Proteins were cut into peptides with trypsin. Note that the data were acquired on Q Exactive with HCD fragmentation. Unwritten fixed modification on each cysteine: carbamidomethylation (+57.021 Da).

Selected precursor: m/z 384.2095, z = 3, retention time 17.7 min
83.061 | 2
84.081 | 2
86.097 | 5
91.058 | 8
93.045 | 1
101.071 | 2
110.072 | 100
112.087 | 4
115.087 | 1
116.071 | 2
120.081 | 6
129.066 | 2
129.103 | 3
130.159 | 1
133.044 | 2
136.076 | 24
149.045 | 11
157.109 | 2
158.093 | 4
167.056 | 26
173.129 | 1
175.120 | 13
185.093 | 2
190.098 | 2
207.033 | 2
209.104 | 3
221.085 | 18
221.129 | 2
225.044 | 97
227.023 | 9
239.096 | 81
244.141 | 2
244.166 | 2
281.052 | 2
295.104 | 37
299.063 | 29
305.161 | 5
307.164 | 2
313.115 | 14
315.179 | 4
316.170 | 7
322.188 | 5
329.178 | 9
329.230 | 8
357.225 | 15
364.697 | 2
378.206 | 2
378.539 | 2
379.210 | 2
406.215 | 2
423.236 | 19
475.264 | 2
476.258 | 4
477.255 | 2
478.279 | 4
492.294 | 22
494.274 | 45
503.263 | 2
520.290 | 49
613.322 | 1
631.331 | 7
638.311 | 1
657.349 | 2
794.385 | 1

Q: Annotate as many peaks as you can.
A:
| m/z | ion |
|---|---|
| 86.097 | imm L/I |
| 110.072 | imm H |
| 112.087 | imm R-17 |
| 120.081 | imm F |
| 136.076 | imm Y |
| 157.109 | y1-18 |
| 158.093 | y1-17 |
| 175.120 | y1 |
| 209.104 | int. HA |
| 244.141 | b2 |
| 305.161 | y2-17 |
| 307.164 | y5-18^2 |
| 316.170 | y5^2 |
| 322.188 | y2 |
| 329.178 | b5^2 |
| 329.230 | a3 |
| 357.225 | b3 |
| 364.697 | b6^2 |
| 378.206 | precursor-18^3 |
| 378.539 | precursor-18^3+i |
| 423.236 | y3 |
| 476.258 | y4-18 |
| 492.294 | a4 |
| 494.274 | y4 |
| 503.263 | b4-17 |
| 520.290 | b4 |
| 613.322 | y5-18 |
| 631.331 | y5 |
| 657.349 | b5 |

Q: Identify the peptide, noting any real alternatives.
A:
1) RSIYHATFR (99%)

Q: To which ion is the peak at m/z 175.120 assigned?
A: m/z 175.120 represents y1, namely the last residue (R), charge 1+.

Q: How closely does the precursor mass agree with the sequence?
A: From the calculated m/z, 384.2087, an error of +2.0 ppm follows.

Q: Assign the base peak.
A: The signal at m/z 110.072 is annotated imm H: the immonium ion of histidine.